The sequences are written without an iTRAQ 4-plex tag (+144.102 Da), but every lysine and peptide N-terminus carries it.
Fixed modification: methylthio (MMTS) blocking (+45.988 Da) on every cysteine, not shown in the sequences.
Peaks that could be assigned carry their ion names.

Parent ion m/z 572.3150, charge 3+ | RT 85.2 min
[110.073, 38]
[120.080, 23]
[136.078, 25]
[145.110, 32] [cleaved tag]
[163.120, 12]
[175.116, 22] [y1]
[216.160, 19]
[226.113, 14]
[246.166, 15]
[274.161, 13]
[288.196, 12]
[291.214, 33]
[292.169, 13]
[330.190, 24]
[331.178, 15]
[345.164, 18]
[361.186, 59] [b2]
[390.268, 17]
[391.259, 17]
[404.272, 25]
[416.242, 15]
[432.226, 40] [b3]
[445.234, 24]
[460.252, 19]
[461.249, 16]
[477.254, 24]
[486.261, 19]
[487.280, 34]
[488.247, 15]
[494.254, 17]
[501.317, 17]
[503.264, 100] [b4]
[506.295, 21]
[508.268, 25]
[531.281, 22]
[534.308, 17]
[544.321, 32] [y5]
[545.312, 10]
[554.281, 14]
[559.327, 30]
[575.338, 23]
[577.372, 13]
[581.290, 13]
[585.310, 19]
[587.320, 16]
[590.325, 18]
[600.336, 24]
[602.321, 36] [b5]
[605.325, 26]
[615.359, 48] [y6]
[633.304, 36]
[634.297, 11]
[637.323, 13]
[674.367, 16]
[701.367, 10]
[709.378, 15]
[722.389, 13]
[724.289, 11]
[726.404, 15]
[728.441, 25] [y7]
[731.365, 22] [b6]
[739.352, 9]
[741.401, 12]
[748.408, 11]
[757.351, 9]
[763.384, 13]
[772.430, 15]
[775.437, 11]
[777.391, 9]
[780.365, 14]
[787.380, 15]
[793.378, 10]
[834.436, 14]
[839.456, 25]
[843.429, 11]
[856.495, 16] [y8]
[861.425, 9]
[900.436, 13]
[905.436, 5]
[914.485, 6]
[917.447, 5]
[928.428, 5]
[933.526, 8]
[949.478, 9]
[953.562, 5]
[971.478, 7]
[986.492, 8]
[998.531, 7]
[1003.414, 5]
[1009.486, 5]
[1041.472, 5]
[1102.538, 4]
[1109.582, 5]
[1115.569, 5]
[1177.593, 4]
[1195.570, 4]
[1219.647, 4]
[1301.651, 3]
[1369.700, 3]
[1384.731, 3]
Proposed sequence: SEAAVEQQLAGLQAR
Confidence: 99%
Chemical formula: C69[13C]3H123N22[15N]O25; Theoretical neutral mass: 1713.9131 Da; Share of listed intensity explained: 25%; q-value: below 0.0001; Protein: Chromosome partition protein Smc (smc, Q84HH3); Residues: 885-899; Organism: Acidithiobacillus ferrooxidans; Observed mass: 1713.923 Da; Stretches of unproven order: S1-E2, G11-A14

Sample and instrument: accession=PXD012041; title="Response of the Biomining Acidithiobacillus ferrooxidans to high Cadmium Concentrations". The biological source of the sample is Acidithiobacillus ferrooxidans ATCC 53993. Recorded for this sample: strain: ATCC 53993; material: cells; itraq mix: control (114), adapted to 100 mM CdSO4 (115), 60 min shock in 75 mM CdSO4 (116). enzyme=trypsin. Tandem mass spectra were obtained on TripleTOF 5600.